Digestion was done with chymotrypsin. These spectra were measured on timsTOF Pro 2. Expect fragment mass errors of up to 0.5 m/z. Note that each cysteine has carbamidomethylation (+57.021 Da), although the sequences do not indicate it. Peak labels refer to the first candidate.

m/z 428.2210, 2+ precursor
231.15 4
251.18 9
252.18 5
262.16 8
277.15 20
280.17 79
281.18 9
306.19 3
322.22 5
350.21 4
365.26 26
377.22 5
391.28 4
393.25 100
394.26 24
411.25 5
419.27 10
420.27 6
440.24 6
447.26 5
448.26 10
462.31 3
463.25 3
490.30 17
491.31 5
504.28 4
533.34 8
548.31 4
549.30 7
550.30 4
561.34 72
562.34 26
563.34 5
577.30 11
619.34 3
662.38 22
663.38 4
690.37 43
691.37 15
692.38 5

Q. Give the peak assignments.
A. 262.16 is b3-H2O+, 277.15 is y2-H2O+, 280.17 is b3+, 365.26 is a4+, 393.25 is b4+, 394.26 is b4+ iso1, 419.27 is parent-H2O++, 462.31 is a5+, 490.30 is b5+, 491.31 is b5+ iso1, 533.34 is a6+, 561.34 is b6+, 562.34 is b6+ iso1, 662.38 is a7+, 690.37 is b7+, 691.37 is b7+ iso1

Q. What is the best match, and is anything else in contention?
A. AAHLPAEF
Probability correct: 0.99

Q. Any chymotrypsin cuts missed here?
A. There are none.